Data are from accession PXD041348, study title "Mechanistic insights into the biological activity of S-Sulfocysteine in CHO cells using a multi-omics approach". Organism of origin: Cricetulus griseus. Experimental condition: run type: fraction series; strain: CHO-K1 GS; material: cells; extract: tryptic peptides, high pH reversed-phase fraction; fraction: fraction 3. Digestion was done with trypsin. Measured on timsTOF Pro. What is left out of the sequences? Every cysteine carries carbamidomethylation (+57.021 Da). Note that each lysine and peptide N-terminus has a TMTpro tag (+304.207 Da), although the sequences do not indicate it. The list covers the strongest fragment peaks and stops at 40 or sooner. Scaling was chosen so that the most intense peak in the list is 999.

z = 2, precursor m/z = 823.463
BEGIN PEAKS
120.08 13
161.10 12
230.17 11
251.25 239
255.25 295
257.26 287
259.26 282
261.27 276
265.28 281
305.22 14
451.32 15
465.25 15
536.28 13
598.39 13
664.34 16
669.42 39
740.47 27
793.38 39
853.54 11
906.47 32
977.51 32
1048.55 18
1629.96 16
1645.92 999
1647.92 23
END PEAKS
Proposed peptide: CAQELAAFK
Confidence: strong
Chemical formula: C61[13C]14H122N14[15N]4O20S
Explained intensity: 43%
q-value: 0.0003
Taxon: Cricetulus griseus
Identified fragments:
BEGIN PEAKS
120.08 13 <imm(F)>
161.10 12 <unassigned>
230.17 11 <unassigned>
251.25 239 <unassigned>
255.25 295 <unassigned>
257.26 287 <unassigned>
259.26 282 <unassigned>
261.27 276 <unassigned>
265.28 281 <unassigned>
305.22 14 <unassigned>
451.32 15 <y1+>
465.25 15 <b1+>
536.28 13 <b2+>
598.39 13 <y2+>
664.34 16 <b3+>
669.42 39 <y3+>
740.47 27 <y4+>
793.38 39 <b4+>
853.54 11 <y5+>
906.47 32 <b5+>
977.51 32 <b6+>
1048.55 18 <b7+>
1629.96 16 <unassigned>
1645.92 999 <precursor+>
1647.92 23 <unassigned>
END PEAKS